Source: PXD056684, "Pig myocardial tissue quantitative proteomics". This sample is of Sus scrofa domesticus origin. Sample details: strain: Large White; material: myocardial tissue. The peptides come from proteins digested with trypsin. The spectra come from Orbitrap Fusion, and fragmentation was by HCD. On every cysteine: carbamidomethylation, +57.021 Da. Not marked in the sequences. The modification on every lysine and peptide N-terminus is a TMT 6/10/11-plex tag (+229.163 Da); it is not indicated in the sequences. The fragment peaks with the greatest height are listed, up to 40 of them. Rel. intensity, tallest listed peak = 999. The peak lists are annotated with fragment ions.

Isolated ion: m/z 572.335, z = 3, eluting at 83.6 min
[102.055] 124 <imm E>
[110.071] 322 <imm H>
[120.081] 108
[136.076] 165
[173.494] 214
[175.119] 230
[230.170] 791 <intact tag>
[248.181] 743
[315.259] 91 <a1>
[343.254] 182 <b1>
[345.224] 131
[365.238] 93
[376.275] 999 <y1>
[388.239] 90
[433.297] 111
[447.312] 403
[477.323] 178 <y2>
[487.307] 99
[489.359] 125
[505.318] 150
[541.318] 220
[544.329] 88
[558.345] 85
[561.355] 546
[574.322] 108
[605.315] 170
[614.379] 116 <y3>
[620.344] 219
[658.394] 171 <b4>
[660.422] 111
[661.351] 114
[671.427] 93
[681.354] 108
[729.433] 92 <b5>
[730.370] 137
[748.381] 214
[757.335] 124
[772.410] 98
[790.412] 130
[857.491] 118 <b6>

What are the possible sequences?
ISVEAQMLHTK
Probability correct: 99%

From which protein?
Laminin subunit alpha-5 (A0A480YRQ6), residues 2961 to 2971; it is shared, with other genes numbering 15.

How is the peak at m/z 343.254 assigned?
The ion at m/z 343.254 is b1, corresponding to the first residue (I), charge 1+.

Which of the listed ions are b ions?
b1, b4, b5 and b6.

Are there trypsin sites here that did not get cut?
Count: 0.